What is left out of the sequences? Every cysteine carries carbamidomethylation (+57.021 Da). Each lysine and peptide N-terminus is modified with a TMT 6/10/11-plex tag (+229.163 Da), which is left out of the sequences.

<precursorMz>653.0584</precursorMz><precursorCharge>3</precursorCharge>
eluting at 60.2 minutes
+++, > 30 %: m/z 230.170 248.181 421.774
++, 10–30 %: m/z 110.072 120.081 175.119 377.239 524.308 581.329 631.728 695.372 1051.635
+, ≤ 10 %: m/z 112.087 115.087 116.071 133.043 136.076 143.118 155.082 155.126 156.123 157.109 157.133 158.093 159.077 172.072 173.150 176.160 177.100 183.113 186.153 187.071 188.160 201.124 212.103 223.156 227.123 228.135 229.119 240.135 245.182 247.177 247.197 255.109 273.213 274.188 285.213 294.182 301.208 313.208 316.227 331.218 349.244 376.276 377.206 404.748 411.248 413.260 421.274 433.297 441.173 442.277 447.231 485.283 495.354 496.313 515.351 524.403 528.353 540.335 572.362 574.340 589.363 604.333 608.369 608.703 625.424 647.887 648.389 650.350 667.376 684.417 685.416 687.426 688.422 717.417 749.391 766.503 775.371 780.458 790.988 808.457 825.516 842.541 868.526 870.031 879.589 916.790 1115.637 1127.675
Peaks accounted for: 376.276 is y(1) | 316.227 is y(3)²⁺ | 842.541 is y(5) | 421.774 is y(5)²⁺ | 1127.675 is y(8) | 790.988 is y(12)²⁺ | 377.206 is b(1) | 604.333 is b(3) | 717.417 is b(4) | 1115.637 is b(8) | 515.351 is y(2)-NH3 | 825.516 is y(5)-NH3 | 413.260 is y(5)-NH3²⁺ | 540.335 is b(3)-CH4SO | 766.503 is b(5)-CH4SO | 879.589 is b(6)-CH4SO | 1051.635 is b(8)-CH4SO | 631.728 is precursor-CH4SO³⁺ | 112.087 is immonium R-NH3 | 230.170 is cleaved tag
Interpretation: M[Oxidation]LNLLLGDPNVRK
Match confidence: 0.99
PTMs: oxidation on M1
Mass error: -3.2 ppm
Bond coverage: 7 of 12
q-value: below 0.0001
From protein: Protein translocase subunit SecA (secA, Q55357)
Protein positions: 1-13
Organism: Synechococcus elongatus

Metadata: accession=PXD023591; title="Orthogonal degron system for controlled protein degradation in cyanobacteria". The material is from Synechococcus elongatus PCC 7942 = FACHB-805. Sample conditions: strain: PCC 7942; method: TMT labelling, nanoLC-MS/MS Q Exactive HF-X, HCD DDA; mixed conditions: uninduced, 2 h induced, 4 h induced degron system (3 replicates each). Digestion protease: trypsin.